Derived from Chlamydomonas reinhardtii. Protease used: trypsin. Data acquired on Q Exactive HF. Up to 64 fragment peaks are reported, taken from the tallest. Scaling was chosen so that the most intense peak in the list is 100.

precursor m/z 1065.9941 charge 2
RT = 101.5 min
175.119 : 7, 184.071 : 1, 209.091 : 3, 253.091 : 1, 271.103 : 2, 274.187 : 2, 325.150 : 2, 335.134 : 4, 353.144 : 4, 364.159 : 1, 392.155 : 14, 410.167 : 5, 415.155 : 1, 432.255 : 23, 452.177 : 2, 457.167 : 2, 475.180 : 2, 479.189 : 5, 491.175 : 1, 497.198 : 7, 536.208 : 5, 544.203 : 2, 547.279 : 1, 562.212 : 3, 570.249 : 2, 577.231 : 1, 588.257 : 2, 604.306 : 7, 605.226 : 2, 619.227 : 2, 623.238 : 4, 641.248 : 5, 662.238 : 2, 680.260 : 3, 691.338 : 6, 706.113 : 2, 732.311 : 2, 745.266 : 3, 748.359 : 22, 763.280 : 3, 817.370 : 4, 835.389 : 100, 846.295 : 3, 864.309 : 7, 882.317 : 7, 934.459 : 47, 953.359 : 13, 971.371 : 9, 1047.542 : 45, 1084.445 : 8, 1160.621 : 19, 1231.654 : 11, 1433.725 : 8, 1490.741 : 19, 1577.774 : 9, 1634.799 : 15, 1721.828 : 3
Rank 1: (pyro)-QPGSGSGSGSDALLVSGSGDGTVR
Match probability: 99%
Calculated monoisotopic mass: 2129.9825 Da
Error: -4.2 ppm
Matched intensity: 90%
Bond coverage: 19 of 23
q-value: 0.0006
Protein's organism: Chlamydomonas reinhardtii
Neutral mass: 2129.974 Da
Order not fixed by the main ion series: Q1-P2, G3-S4, S10-D11, G21-T22
Annotated peaks: 175.119 is y1; 274.187 is y2; 432.255 is y4; 547.279 is y5; 604.306 is y6; 691.338 is y7; 748.359 is y8; 835.389 is y9; 934.459 is y10; 1047.542 is y11; 1160.621 is y12; 1231.654 is y13; 1433.725 is y15; 1490.741 is y16; 1577.774 is y17; 1634.799 is y18; 1721.828 is y19; 209.091 is b2; 353.144 is b4; 410.167 is b5; 497.198 is b6; 641.248 is b8; 971.371 is b12; 1084.445 is b13; 817.370 is y9-H2O; 335.134 is b4-H2O; 392.155 is b5-H2O; 479.189 is b6-H2O; 536.208 is b7-H2O; 623.238 is b8-H2O; 680.260 is b9-H2O; 882.317 is b11-H2O; 953.359 is b12-H2O; 325.150 is a4